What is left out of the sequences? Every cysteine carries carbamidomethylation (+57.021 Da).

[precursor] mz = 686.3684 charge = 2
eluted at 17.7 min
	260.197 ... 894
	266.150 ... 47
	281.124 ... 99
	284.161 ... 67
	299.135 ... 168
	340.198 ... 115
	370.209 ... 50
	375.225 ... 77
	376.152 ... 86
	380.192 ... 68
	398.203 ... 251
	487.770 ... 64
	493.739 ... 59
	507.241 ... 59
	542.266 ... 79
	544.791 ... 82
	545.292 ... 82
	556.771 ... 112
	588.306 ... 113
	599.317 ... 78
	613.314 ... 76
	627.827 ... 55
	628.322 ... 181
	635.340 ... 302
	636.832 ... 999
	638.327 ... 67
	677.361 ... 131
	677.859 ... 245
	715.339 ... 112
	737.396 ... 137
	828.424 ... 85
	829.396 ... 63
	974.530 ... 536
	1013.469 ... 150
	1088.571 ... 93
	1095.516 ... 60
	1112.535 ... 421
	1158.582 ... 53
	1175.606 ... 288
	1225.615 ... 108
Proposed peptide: VPSNPNKPYDIK
How sure: high
Modified residues: none; Formula: C62H98N16O19; Calculated mass: 1370.7194 Da; Error: +2.1 ppm; Share of listed intensity explained: 92%; Bond coverage: 8 of 11; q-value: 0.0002; From protein: Propionyl-CoA carboxylase beta chain (pccB, Q1DDA0); Position in protein: 279-290; Taxon: Myxococcus xanthus; Observed mass: 1370.722 Da; Cleavage: one end was not made by the enzyme; Stretches of unproven order: P5-K7, P8-Y9
What each peak is: 260.197 (y(2)); 266.150 (b(3)-H2O); 281.124 (int. PSN-H2O); 284.161 (b(3)); 299.135 (int. PSN); 340.198 (int. PNK); 370.209 (a(4)); 375.225 (y(3)); 376.152 (int. PYD); 380.192 (b(4)-H2O); 398.203 (b(4)); 487.770 (y(8)^2); 544.791 (y(9)^2); 545.292 (y(9)^2 isotope); 556.771 (b(10)^2); 588.306 (y(10)^2); 613.314 (b(11)^2); 627.827 (y(11)-H2O^2); 628.322 (y(11)-NH3^2); 635.340 (y(5)); 636.832 (y(11)^2); 638.327 (int. PSNPNK); 677.361 (precursor-H2O^2); 677.859 (precursor-NH3^2); 715.339 (int. PNKPYD); 737.396 (b(7)); 974.530 (y(8)); 1088.571 (y(9)); 1095.516 (b(10)-NH3); 1112.535 (b(10)); 1158.582 (y(10)-NH3); 1175.606 (y(10)); 1225.615 (b(11))

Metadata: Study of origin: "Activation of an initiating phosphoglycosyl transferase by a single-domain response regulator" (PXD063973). The sample was prepared from Myxococcus xanthus DK 1622. Sample details: strain: DK1622 background; material: cells. Enzymatic digestion was performed using trypsin. Data were collected with HCD fragmentation on Orbitrap Exploris 480.